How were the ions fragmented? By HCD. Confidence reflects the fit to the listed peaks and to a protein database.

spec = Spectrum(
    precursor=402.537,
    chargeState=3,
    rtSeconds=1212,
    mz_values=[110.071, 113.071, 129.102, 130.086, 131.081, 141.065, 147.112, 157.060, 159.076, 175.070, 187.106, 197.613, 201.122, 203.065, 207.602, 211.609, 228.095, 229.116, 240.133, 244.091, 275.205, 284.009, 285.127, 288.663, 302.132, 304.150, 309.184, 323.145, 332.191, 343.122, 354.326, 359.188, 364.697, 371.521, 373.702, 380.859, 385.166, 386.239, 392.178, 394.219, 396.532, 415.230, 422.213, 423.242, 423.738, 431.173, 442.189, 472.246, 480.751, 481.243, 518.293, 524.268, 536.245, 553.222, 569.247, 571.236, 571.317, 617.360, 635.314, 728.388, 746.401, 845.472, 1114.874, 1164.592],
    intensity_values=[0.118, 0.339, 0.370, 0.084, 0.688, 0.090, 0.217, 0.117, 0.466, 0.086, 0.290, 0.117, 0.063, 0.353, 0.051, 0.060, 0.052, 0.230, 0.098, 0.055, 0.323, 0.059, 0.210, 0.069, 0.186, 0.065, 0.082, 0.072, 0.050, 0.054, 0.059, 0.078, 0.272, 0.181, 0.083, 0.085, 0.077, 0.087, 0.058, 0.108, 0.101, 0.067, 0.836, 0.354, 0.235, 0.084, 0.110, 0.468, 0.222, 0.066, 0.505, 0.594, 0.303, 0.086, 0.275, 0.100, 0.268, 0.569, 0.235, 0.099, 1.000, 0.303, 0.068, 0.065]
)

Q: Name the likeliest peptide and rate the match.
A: GTSDVEVNEKK (prob. 99%)

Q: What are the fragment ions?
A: 129.102 -> y1-18; 130.086 -> y1-17; 131.081 -> a2; 141.065 -> b2-18; 147.112 -> y1; 159.076 -> b2; 175.070 -> internal-SD-28; 201.122 -> internal-VE-28; 203.065 -> internal-SD; 228.095 -> b3-18; 229.116 -> internal-VE; 244.091 -> internal-NE; 275.205 -> y2; 302.132 -> internal-SDV; 309.184 -> y5^2+; 343.122 -> b4-18; 364.697 -> y6-18^2+; 373.702 -> y6^2+; 386.239 -> y3-18; 396.532 -> prec-18^3+; 423.242 -> y7^2+; 431.173 -> internal-SDVE; 442.189 -> b5-18; 480.751 -> y8^2+; 518.293 -> y4; 524.268 -> y9^2+; 571.236 -> b6-18; 617.360 -> y5; 728.388 -> y6-18; 746.401 -> y6; 845.472 -> y7

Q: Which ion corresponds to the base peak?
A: The signal at m/z 746.401 is annotated y6: the last 6 residues (EVNEKK), charge 1+.

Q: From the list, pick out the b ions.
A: b2.

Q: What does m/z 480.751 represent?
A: The m/z 480.751 peak is y8^2+, meaning the last 8 residues (DVEVNEKK), charge 2+.